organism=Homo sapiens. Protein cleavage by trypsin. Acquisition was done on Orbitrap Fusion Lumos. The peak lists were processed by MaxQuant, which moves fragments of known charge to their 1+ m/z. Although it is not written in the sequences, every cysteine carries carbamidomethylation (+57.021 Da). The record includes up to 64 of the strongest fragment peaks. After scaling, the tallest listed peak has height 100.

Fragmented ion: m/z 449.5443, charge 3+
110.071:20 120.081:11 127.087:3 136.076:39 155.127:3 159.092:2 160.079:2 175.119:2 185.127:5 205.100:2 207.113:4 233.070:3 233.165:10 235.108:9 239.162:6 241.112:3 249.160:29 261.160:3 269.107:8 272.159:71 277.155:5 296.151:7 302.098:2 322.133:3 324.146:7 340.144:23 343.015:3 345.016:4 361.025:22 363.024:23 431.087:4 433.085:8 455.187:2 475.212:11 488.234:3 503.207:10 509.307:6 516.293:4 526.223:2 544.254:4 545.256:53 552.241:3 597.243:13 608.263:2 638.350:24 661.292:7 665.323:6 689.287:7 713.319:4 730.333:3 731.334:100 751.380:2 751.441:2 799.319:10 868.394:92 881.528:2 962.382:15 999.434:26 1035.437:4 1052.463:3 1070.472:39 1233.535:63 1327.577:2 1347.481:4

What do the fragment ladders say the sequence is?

For precursor m/z 449.5443 and charge 3+: neutral mass 1345.611 Da.

From the C-terminus, the y series, with water plus one proton (19.018) as its origin:
y1 185.127: +166.109 = R(+10.01)
y2 272.159: +87.032 = S
y4 488.234: +216.075 = a mass that would fit D + T, or E + S
y5 545.256: +57.022 = G
y6 731.334: +186.078 = W
y7 868.394: +137.060 = H
y8 999.434: +131.040 = M
y9 1070.472: +71.038 = A
y10 1233.535: +163.063 = Y
Interval from the last y ion to the full peptide (MH+): 113.08 = L/I

What the steps support is LYAMHWG[216.075 Da]SR(+10.01); they leave the rest open. L stands for leucine or isoleucine, which have the same mass.

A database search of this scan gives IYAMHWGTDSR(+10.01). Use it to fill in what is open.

- TD: calculated 216.075, observed 216.075
Whole peptide: calculated 1345.611 Da, measured 1345.611.

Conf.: firm
Peak identities: 731.334 is y6, 868.394 is y7, 272.159 is y2, 1233.535 is y10, 545.256 is y5, 136.076 is Y immonium, 1070.472 is y9, 249.160 is a2, 999.434 is y8, 340.144 is int. AMH, 110.071 is H immonium, 503.207 is int. YAMH, 235.108 is int. YA, 269.107 is int. MH, 324.146 is int. HW, 296.151 is int. HW-CO, 277.155 is b2, 185.127 is y1, 207.113 is int. YA-CO, 713.319 is y6-H2O, 1052.463 is y9-H2O, 241.112 is int. MH-CO, 488.234 is y4, 159.092 is W immonium, 526.223 is int. AMHW, 608.263 is y10-H2O++, 455.187 is int. MHW